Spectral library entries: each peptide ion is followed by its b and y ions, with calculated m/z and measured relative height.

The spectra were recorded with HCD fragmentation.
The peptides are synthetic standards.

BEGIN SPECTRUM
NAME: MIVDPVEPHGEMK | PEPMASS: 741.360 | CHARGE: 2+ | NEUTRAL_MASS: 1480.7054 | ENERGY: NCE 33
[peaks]
147.11	92 y1
245.13	664 b2
278.15	64 y2
344.20	56 b3
459.23	83 b4
464.22	174 y4
512.25	315 y9++
569.76	53 y10++
601.28	99 y5
655.35	14 b6
675.84	67 y12++
698.33	791 y6
827.37	172 y7
926.44	88 y8
1023.49	1000 y9
1138.52	284 y10
1204.57	24 b11
1237.59	254 y11
1350.67	58 y12
END SPECTRUM

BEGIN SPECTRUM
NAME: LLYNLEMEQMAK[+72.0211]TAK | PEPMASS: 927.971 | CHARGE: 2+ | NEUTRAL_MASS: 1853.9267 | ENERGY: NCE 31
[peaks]
147.11	578 y1
218.15	536 y2
227.18	1000 b2
319.20	450 y3
390.24	131 b3
489.75	29 y8++
504.28	480 b4
519.31	470 y4
590.35	387 y5
617.37	91 b5
619.79	7 y10++
676.33	42 y11++
721.39	348 y6
768.88	27 b12++
814.89	35 y13++
849.45	303 y7
871.43	69 y14++
877.45	42 b7
978.49	417 y8
1006.49	48 b8
1109.53	876 y9
1134.55	45 b9
1238.58	752 y10
1351.66	383 y11
1465.70	302 y12
1536.74	10 b12
1628.77	138 y13
1741.85	8 y14
END SPECTRUM

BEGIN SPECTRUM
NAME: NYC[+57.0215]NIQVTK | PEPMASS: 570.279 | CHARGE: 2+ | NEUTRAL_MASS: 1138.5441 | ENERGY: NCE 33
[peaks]
147.11	177 y1
248.16	326 y2
278.11	188 b2
347.23	240 y3
431.73	37 y7++
438.14	136 b3
475.29	272 y4
513.26	60 y8++
552.19	21 b4
588.37	180 y5
665.27	39 b5
702.41	474 y6
862.45	1000 y7
892.40	103 b7
1025.51	44 y8
END SPECTRUM

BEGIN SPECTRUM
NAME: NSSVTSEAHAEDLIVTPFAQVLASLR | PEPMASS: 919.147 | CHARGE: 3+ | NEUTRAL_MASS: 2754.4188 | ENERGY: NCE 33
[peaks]
175.12	324 y1
288.20	86 y2
489.23	91 b5
551.32	156 y10++
601.85	353 y11++
658.42	143 y6
671.30	102 b13++
857.52	147 y8
1004.59	180 y9
1101.64	1000 y10
1202.69	496 y11
1228.51	193 b12
1301.76	220 y12
1341.59	326 b13
1454.68	217 b14
END SPECTRUM

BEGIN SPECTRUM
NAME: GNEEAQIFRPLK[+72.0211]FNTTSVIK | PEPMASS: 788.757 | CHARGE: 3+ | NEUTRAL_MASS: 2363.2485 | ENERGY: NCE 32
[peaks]
147.11	392 y1
172.07	942 b2
260.20	355 y2
274.18	22 y5++
301.11	499 b3
359.27	97 y3
430.16	151 b4
446.30	140 y4
501.19	89 b5
547.34	89 y5
555.31	15 y9++
611.86	5 y10++
629.25	83 b6
648.39	113 y6
660.38	53 y11++
728.38	28 b12++
738.43	383 y12++
742.34	71 b7
762.44	104 y7
801.92	10 b13++
811.97	1000 y13++
868.51	902 y14++
909.50	183 y8
932.54	638 y15++
959.99	4 b16++
968.06	914 y16++
1003.50	11 b17++
1032.58	384 y17++
1045.51	55 b9
1097.10	248 y18++
1109.62	49 y9
1222.70	9 y10
1255.64	21 b11
1319.76	157 y11
1455.76	3 b12
1475.86	9 y12
1736.01	6 y14
END SPECTRUM

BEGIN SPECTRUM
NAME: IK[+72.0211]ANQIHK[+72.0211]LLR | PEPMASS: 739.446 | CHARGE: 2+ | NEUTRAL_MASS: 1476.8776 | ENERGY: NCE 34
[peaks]
175.12	309 y1
288.20	86 y2
314.21	33 b2
369.73	146 y5++
385.24	61 b3
426.28	82 y6++
601.40	421 y4
738.46	1000 y5
851.55	662 y6
979.60	55 y7
END SPECTRUM

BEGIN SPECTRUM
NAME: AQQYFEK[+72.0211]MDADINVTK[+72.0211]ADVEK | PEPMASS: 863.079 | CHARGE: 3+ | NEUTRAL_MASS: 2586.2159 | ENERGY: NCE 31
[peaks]
147.11	324 y1
200.10	206 b2
276.16	75 y2
328.16	184 b3
375.22	104 y3
431.73	71 y7++
481.26	89 y8++
484.23	75 b7++
490.25	127 y4
491.22	103 b4
561.29	154 y5
638.29	34 b5
687.86	19 y12++
700.30	13 b11++
756.84	20 b12++
761.40	240 y6
767.34	87 b6
862.45	1000 y7
910.95	16 y15++
961.52	102 y8
967.45	80 b7
1049.01	18 y17++
1075.56	205 y9
1098.49	30 b8
1156.54	20 b19++
1188.65	21 y10
1258.60	11 y20++
1284.56	18 b10
1303.67	27 y11
1374.71	6 y12
1399.58	43 b11
1489.74	15 y13
1620.78	10 y14
END SPECTRUM

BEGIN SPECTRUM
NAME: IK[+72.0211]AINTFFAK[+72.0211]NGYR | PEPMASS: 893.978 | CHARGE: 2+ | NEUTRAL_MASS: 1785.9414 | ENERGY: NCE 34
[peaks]
175.12	475 y1
314.21	760 b2
385.24	1000 b3
395.20	132 y3
509.25	160 y4
709.36	190 y5
780.40	253 y6
927.47	305 y7
1074.54	382 y8
1175.58	354 y9
1289.63	702 y10
1402.71	301 y11
1473.75	781 y12
END SPECTRUM

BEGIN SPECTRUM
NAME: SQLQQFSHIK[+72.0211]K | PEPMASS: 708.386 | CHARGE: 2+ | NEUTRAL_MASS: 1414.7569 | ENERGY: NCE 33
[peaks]
147.11	133 y1
216.10	1000 b2
329.18	227 b3
347.23	346 y2
460.31	148 y3
597.37	117 y4
600.84	102 y9++
684.40	183 y5
831.47	281 y6
956.46	53 b8
959.53	250 y7
1087.59	210 y8
1200.67	248 y9
END SPECTRUM

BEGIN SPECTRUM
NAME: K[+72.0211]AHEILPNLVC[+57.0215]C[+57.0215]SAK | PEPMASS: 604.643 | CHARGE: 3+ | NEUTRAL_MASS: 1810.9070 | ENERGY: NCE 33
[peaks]
147.11	65 y1
218.15	39 y2
269.63	6 b4++
272.16	14 b2
305.18	110 y3
326.18	43 b5++
382.72	35 b6++
409.22	94 b3
419.20	19 y7++
431.25	60 b7++
465.21	8 y4
488.27	47 b8++
538.26	341 b4
544.81	48 b9++
651.35	676 b5
764.43	1000 b6
861.48	12 b7
951.44	206 y8
975.53	334 b8
1088.61	62 b9
END SPECTRUM